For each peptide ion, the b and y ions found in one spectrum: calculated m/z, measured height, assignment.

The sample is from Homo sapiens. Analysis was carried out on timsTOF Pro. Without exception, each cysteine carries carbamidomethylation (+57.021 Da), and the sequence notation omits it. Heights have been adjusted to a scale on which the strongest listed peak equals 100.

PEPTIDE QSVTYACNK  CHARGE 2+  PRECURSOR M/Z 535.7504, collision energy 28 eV
261.156	58	y2+
421.186	56	y3+
492.223	100	y4+
655.287	57	y5+
756.334	64	y6+
855.403	55	y7+
942.435	24	y8+

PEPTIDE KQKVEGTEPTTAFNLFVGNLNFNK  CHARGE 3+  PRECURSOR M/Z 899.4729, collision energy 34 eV
385.256	32	b3+
403.711	29	y7++
408.224	15	y3+
484.324	6	b4+
499.269	63	b9++
522.267	40	y4+
600.317	62	b11++
613.367	29	b5+
635.351	22	y5+
635.836	32	b12++
640.343	55	y11++
670.388	16	b6+
709.370	38	b13++
713.878	40	y12++
749.394	15	y6+
749.396	34	y13++
766.391	30	b14++
771.436	16	b7+
806.416	49	y7+
822.933	56	b15++
896.467	25	b16++
900.479	100	b8+
905.484	28	y8+
946.002	42	b17++
963.491	23	y17++
974.512	6	b18++
1031.534	28	b19++
1042.526	6	y19++
1052.552	48	y9+
1098.579	12	b10+
1145.097	23	b21++
1165.636	28	y10+
1218.632	36	b22++
1220.629	36	y22++
1270.664	23	b12+
1279.679	43	y11+
1284.658	26	y23++
1417.732	38	b13+
1426.748	33	y12+
1497.785	8	y13+
1644.859	25	b15+

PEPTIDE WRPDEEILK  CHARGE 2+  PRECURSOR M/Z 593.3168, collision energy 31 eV
260.197	40	y2+
343.188	77	b2+
373.281	29	y3+
502.324	33	y4+
555.267	100	b4+
631.366	33	y5+
684.310	13	b5+
813.353	81	b6+
843.446	16	y7+
926.437	44	b7+
1039.521	57	b8+

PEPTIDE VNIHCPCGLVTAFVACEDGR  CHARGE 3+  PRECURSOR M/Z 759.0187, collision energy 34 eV
232.140	83	y2+
403.677	59	y7++
469.702	63	b8++
476.210	93	y4+
477.211	53	y8++
526.244	100	b9++
563.253	75	y10++
575.778	44	b10++
612.788	57	y11++
624.292	36	b5+
626.302	52	b11++
636.241	58	y5+
661.821	40	b12++
669.330	87	y12++
707.278	72	y6+
721.345	9	b6+
735.355	10	b13++
806.346	24	y7+
826.382	78	y15++
881.376	9	b7+
900.423	35	b16++
938.397	43	b8+
953.415	65	y8+
1024.452	78	y9+
1051.481	28	b9+
1125.499	29	y10+
1150.550	20	b10+
1224.568	11	y11+
1322.634	11	b12+
1469.703	53	b13+

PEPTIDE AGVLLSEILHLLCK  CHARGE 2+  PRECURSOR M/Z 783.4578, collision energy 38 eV
228.134	47	b3+
307.143	100	y2+
341.218	11	b4+
420.228	25	y3+
454.302	41	b5+
533.312	71	y4+
541.334	59	b6+
670.370	75	y5+
670.377	73	b7+
783.455	36	y6+
783.461	71	b8+
896.539	54	y7+
896.545	37	b9+
1025.581	21	y8+
1112.613	62	y9+
1146.688	58	b11+
1225.697	38	y10+
1259.772	40	b12+